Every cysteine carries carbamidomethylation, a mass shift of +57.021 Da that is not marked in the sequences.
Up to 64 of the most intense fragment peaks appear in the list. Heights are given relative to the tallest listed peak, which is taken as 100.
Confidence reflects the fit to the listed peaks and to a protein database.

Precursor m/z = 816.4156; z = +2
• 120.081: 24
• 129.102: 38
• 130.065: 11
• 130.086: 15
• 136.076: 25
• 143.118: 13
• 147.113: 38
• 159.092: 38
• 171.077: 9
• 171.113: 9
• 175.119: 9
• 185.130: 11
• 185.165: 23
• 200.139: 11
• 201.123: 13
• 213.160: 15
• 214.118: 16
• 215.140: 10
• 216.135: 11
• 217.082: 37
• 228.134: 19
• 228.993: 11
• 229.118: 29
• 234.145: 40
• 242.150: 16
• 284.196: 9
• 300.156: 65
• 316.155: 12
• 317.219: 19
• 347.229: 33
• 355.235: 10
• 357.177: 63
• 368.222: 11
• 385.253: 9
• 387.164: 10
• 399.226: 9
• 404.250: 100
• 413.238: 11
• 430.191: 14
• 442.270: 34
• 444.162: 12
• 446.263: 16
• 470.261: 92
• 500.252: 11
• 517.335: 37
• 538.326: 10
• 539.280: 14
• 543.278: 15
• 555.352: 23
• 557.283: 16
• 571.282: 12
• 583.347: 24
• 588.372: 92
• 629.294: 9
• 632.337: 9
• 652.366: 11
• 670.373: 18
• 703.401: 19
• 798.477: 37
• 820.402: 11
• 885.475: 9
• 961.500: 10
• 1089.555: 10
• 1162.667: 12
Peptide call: TDVNLQELAW(+15.99)EAVK (prob. 40%) or another sequence or form (prob. 60%)
Neutral mass: 1630.817 Da
Matched peaks: 147.11 (y1), 317.22 (y3), 446.26 (y4), 961.50 (y8), 1089.56 (y9), 217.08 (b2), 316.16 (b3), 430.19 (b4), 543.28 (b5), 129.10 (y1-H2O), 130.09 (y1-NH3), 159.09 (imm(W))

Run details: The sample: organism: Metallosphaera javensis; material: whole cells; treatment: none (host monoculture). The protein sample was treated with trypsin for digestion. MS2 spectra: HCD, acquired on Orbitrap Exploris 480.